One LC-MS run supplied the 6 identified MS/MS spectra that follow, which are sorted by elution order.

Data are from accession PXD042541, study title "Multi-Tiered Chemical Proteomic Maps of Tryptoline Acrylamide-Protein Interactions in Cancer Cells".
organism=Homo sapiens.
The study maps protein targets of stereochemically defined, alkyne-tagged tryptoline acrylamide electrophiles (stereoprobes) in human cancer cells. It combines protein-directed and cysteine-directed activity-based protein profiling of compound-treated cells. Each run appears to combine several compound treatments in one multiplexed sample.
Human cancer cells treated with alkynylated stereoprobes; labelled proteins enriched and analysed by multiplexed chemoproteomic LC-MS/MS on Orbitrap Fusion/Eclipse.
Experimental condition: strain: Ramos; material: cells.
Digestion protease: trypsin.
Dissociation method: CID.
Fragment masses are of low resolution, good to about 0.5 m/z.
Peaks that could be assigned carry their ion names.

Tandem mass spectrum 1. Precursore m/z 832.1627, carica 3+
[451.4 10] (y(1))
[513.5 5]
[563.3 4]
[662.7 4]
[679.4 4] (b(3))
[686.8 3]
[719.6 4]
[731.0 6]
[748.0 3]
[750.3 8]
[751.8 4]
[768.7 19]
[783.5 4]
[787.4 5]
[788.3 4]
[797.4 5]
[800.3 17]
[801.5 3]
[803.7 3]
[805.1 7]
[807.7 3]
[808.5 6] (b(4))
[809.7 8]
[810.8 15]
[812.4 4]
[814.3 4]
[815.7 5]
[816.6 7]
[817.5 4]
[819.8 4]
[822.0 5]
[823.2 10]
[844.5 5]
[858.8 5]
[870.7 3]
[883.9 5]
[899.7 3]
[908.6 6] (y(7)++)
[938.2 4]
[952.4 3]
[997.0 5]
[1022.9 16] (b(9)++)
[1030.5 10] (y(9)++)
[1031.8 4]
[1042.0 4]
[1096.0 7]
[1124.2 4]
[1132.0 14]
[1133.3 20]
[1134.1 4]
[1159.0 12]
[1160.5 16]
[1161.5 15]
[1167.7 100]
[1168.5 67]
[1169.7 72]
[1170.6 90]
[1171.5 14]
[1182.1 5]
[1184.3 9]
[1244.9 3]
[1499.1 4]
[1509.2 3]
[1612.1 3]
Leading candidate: [TMTpro]-MNEEK[TMTpro]EELK[TMTpro]K[TMTpro] (very likely)

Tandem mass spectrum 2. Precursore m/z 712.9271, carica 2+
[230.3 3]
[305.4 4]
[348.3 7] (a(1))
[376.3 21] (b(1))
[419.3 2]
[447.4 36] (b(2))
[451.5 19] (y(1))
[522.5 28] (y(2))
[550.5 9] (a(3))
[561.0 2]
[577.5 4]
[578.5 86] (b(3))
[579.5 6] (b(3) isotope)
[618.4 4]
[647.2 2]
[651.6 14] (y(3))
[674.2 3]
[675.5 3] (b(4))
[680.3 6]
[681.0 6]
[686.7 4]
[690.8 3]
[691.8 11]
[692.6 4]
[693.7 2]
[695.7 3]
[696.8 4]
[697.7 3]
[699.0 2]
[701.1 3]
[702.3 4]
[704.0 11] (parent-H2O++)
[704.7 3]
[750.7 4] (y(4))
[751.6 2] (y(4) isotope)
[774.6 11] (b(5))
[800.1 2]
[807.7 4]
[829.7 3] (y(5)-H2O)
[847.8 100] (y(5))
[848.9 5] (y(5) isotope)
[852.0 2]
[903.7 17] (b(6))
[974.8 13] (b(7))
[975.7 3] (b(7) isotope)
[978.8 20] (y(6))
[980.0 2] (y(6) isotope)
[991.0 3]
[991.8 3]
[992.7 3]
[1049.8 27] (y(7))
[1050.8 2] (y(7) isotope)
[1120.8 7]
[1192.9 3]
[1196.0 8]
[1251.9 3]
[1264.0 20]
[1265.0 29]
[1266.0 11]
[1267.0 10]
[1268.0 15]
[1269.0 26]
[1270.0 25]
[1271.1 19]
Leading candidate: [TMTpro]-AAMPVEAK[TMTpro] (near certain)

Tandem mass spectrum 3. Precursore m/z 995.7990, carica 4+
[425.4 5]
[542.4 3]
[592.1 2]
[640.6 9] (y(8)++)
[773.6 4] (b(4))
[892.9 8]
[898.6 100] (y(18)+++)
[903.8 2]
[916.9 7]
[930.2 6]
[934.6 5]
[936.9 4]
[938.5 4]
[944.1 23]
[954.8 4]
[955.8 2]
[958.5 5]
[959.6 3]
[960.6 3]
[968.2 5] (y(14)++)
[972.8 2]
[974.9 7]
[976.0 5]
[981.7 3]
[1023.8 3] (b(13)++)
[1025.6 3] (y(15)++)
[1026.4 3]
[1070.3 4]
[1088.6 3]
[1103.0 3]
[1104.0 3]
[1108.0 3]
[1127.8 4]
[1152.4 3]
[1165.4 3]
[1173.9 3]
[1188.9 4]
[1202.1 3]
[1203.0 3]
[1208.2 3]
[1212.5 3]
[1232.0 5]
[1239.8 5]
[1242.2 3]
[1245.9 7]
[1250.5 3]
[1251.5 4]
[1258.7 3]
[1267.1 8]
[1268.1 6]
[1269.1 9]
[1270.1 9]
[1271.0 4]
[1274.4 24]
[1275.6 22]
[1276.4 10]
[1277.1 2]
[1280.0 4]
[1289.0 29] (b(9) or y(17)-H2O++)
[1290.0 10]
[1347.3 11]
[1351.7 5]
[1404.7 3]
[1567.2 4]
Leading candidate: [TMTpro]-INQLSELADPLK[TMTpro]DELNLADSEVDNQK[TMTpro]R (very likely)

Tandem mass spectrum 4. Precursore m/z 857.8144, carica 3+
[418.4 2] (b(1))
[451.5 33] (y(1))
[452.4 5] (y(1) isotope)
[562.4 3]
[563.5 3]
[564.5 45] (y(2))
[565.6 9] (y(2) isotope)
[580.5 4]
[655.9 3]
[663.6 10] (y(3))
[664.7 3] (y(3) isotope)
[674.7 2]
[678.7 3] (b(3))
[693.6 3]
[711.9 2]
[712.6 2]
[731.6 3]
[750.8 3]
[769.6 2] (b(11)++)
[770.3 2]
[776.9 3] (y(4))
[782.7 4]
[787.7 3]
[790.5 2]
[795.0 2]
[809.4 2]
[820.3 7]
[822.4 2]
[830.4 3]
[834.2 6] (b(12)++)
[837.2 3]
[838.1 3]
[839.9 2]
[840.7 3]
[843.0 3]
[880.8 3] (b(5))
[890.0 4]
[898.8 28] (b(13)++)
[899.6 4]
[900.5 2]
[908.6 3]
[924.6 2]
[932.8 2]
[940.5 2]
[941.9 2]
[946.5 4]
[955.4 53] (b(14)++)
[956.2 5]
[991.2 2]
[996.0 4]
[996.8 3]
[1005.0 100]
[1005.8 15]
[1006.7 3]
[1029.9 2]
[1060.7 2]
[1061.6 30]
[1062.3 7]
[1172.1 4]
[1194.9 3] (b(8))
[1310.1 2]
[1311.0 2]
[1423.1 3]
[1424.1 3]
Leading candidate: [TMTpro]-LLFMANEADLDEELVIK[TMTpro] (near certain)

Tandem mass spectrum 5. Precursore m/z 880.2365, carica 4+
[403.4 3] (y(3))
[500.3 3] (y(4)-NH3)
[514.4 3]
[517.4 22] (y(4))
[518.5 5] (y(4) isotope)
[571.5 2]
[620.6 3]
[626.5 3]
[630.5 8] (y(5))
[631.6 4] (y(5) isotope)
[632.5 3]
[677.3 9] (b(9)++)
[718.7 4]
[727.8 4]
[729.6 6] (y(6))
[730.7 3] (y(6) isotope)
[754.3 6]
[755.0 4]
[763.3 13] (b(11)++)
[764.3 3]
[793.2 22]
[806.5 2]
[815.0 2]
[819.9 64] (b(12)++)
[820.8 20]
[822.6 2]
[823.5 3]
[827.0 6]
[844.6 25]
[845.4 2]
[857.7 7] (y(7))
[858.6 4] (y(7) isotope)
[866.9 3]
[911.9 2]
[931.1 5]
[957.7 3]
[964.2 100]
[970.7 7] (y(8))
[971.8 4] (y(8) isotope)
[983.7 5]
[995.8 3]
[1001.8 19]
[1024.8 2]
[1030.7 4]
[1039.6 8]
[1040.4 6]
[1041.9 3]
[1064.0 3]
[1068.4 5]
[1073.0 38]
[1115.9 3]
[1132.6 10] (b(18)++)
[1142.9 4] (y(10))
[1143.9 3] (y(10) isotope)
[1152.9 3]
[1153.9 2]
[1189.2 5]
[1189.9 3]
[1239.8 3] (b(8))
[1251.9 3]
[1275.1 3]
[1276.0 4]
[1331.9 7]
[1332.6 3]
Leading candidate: [TMTpro]-VLDLHDNQLTALPDDLGQLTALQVLNVER (near certain)

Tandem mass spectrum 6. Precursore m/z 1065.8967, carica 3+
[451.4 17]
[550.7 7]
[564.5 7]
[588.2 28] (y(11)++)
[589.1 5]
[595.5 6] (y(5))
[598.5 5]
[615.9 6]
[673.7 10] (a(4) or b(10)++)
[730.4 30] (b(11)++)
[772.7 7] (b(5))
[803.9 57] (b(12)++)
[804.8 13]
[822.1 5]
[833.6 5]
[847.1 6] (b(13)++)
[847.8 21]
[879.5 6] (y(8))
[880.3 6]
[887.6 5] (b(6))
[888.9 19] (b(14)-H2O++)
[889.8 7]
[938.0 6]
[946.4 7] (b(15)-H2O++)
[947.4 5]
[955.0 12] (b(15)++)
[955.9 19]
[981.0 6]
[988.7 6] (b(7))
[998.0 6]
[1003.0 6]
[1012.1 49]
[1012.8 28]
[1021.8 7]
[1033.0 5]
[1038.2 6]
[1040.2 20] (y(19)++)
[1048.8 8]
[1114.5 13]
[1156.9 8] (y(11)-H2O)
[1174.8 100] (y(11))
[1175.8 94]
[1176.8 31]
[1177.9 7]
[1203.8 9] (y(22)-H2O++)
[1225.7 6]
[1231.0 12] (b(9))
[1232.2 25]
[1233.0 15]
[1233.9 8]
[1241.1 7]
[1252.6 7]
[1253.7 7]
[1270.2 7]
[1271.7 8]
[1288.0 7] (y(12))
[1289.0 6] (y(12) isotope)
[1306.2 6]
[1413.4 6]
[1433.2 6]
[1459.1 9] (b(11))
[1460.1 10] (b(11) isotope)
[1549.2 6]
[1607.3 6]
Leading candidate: [TMTpro]-AVLLADTEIDLFSTDIPPTNAVDFTGR (very likely)